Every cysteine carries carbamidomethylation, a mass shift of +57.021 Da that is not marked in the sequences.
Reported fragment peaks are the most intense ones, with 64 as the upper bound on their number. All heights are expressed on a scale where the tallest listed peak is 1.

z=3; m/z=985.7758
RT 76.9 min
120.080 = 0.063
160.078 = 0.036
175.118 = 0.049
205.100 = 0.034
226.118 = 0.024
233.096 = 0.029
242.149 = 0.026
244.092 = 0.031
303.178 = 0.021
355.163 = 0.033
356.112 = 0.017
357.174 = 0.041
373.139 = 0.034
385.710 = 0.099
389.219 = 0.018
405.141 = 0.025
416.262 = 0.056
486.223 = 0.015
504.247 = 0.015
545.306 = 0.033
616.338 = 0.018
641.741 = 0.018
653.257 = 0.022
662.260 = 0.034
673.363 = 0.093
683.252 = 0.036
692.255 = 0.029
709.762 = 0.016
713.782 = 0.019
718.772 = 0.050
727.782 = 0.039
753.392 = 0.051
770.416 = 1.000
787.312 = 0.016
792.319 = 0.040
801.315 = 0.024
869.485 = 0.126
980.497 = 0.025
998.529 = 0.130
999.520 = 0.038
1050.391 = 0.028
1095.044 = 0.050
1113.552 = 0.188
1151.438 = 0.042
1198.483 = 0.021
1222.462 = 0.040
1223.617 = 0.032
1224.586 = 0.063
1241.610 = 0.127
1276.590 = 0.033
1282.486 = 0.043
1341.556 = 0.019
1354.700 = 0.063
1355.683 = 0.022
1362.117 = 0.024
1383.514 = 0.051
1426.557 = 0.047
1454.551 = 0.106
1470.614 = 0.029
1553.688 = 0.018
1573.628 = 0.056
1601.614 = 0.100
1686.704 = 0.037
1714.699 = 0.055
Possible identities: {"MTGDSCDTREETAFLQDEVPGAELQR": 0.99}
Modified residues: only the fixed ones; Molecular formula: C120H191N35O48S2; Theoretical neutral mass: 2954.3022 Da; Precursor error: +1.1 ppm; Bond coverage: 18 of 25; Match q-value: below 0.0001; Source protein: SAG-related sequence SRS44 (SRS44, S8EZL1); Location: 885-910; Protein's organism: Toxoplasma gondii; Observed mass: 2954.306 Da
Assigned peaks: y1 +R at 175.118, y2 +Q at 303.178, y3 +L at 416.262, y4 +E at 545.306, y5 +A at 616.338, y6 +G at 673.363, y7 +P at 770.416, y7^2+ at 385.710, y8 +V at 869.485, y9 +E at 998.529, y10 +D at 1113.552, y11 +Q at 1241.610, y12 +L at 1354.700, y19^2+ at 1095.044, y24^2+ at 1362.117, b2 +MT at 233.096, b4 +GD at 405.141, b11 at 1282.486, b11^2+ at 641.741, b12 +T at 1383.514, b12^2+ at 692.255, b13 +A at 1454.551, b13^2+ at 727.782, b14 +F at 1601.614, b14^2+ at 801.315, b15 +L at 1714.699, y7-NH3 at 753.392, y11-H2O at 1223.617, y11-NH3 at 1224.586, b12-H2O^2+ at 683.252, b13-H2O^2+ at 718.772, b14-H2O^2+ at 792.319, a2 at 205.100, a13 at 1426.557, a14 at 1573.628, a15 at 1686.704, int. PGA at 226.118, int. LQ at 242.149, int. QD at 244.092, int. PGAE at 355.163, int. LQD at 357.174, int. FLQ at 389.219, int. FLQD at 504.247, immonium F at 120.080

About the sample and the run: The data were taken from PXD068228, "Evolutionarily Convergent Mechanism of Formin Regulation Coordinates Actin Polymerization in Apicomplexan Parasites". Sample from Toxoplasma gondii ME49. The study asks how formin 1 (FRM1) in Toxoplasma gondii is positioned at the parasite apex and regulated during the switch from intracellular replication to motility. Proteins bound to beads, likely co-purifying with FRM1, were identified by mass spectrometry; this revealed a complex with a protein methyltransferase. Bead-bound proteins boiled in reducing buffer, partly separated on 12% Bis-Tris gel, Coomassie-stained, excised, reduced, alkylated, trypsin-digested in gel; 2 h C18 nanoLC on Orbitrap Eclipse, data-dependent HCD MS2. Digestion enzyme: trypsin. The mass spectrometer used for acquisition was Orbitrap Eclipse.